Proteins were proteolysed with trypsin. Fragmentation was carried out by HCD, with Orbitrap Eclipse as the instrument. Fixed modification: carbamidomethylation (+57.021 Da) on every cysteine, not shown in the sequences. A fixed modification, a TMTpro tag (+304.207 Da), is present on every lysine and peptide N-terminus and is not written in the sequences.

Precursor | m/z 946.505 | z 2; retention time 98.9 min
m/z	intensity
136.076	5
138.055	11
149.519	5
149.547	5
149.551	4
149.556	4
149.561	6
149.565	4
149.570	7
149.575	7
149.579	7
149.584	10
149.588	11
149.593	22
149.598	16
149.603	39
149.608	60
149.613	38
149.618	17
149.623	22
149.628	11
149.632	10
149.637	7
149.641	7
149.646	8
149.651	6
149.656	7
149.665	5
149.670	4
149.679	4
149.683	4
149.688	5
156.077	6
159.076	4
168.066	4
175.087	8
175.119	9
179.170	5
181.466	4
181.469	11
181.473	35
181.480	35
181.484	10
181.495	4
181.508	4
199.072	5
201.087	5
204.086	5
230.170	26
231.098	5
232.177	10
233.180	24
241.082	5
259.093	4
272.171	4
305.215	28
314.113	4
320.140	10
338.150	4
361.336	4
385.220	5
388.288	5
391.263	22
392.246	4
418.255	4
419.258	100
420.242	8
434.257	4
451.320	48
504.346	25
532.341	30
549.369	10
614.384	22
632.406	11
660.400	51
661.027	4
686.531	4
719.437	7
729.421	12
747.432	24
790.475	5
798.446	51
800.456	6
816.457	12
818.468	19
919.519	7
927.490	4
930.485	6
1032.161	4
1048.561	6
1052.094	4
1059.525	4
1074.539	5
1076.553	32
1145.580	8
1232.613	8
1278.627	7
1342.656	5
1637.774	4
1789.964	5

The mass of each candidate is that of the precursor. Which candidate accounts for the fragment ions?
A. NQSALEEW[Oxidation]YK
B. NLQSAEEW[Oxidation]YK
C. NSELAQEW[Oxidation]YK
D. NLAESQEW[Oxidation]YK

Option B. Matches among the b and y ions: 8 for A, 13 for B, 6 for C and 7 for D.

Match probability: 0.90
Fragment ions: {"y(1) +K": 451.32, "y(2) +Y": 614.38, "y(3) +W[Oxidation]": 816.46, "y(5) +EE": 1074.54, "y(6) +A": 1145.58, "y(7) +S": 1232.61, "b(1) +N": 419.26, "b(2) +L": 532.34, "b(3) +Q": 660.40, "b(4) +S": 747.43, "b(5) +A": 818.47, "b(7) +EE": 1076.55, "b(8) +W[Oxidation]": 1278.63, "y(3)-H2O": 798.45, "y(4)-H2O": 927.49, "y(8)-H2O": 1342.66, "b(4)-H2O": 729.42, "b(5)-H2O": 800.46, "b(6)-NH3": 930.49, "b(7)-NH3": 1059.53, "a(1)": 391.26, "a(2)": 504.35, "a(3)": 632.41, "a(4)": 719.44, "a(5)": 790.48, "a(7)": 1048.56, "immonium Y": 136.08, "intact tag": 305.22}